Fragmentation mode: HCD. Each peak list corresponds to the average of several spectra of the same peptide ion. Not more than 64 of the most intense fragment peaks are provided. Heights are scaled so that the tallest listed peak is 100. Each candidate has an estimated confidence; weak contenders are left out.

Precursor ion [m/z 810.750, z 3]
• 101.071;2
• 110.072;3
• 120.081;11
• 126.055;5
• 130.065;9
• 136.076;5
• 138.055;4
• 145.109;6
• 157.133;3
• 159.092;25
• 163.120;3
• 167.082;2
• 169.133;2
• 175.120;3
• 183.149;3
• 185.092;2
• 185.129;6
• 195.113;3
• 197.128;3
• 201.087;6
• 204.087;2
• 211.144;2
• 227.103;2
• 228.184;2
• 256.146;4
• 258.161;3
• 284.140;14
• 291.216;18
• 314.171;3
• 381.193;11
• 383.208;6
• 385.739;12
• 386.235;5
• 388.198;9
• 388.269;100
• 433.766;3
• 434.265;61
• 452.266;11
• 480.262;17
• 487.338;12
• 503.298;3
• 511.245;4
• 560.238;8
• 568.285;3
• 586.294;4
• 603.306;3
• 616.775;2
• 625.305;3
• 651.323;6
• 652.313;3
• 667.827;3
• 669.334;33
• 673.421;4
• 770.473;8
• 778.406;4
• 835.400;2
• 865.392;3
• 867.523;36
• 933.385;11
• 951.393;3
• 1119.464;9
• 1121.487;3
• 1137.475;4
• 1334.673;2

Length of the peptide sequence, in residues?
18 residues in total.

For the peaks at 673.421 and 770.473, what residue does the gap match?
The spacing comes out at 97.052. That corresponds to proline (P), residue mass 97.053.

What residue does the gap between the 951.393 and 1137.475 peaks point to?
The residue mass of tryptophan (W) is 186.079, which matches the gap of 186.082.

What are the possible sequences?
1. (+144.10)-NEPTT(+79.97)PSWLAEIPPWVPK(+144.10), 95%

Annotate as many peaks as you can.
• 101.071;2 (n/a)
• 110.072;3 (n/a)
• 120.081;11 (n/a)
• 126.055;5 (n/a)
• 130.065;9 (n/a)
• 136.076;5 (n/a)
• 138.055;4 (n/a)
• 145.109;6 (whole tag)
• 157.133;3 (int. LA-CO)
• 159.092;25 (imm W)
• 163.120;3 (n/a)
• 167.082;2 (int. PS-H2O)
• 169.133;2 (int. VP-CO)
• 175.120;3 (n/a)
• 183.149;3 (int. IP-CO)
• 185.092;2 (int. PS)
• 185.129;6 (int. LA)
• 195.113;3 (int. PP)
• 197.128;3 (int. VP)
• 201.087;6 (int. AE)
• 204.087;2 (n/a)
• 211.144;2 (int. IP)
• 227.103;2 (int. EP)
• 228.184;2 (n/a)
• 256.146;4 (int. PW-CO)
• 258.161;3 (n/a)
• 284.140;14 (int. PW)
• 291.216;18 (y1)
• 314.171;3 (int. LAE)
• 381.193;11 (int. PPW)
• 383.208;6 (int. PWV)
• 385.739;12 (y5(2+))
• 386.235;5 (y5(2+) isotope)
• 388.198;9 (b2)
• 388.269;100 (y2)
• 433.766;3 (n/a)
• 434.265;61 (y6(2+))
• 452.266;11 (n/a)
• 480.262;17 (int. PPWV)
• 487.338;12 (y3)
• 503.298;3 (n/a)
• 511.245;4 (n/a)
• 560.238;8 (n/a)
• 568.285;3 (b4-H2O)
• 586.294;4 (b4)
• 603.306;3 (n/a)
• 616.775;2 (n/a)
• 625.305;3 (n/a)
• 651.323;6 (n/a)
• 652.313;3 (n/a)
• 667.827;3 (n/a)
• 669.334;33 (b5-H3PO4)
• 673.421;4 (y4)
• 770.473;8 (y5)
• 778.406;4 (n/a)
• 835.400;2 (n/a)
• 865.392;3 (n/a)
• 867.523;36 (y6)
• 933.385;11 (b7-H2O)
• 951.393;3 (b7)
• 1119.464;9 (b8-H2O)
• 1121.487;3 (n/a)
• 1137.475;4 (b8)
• 1334.673;2 (n/a)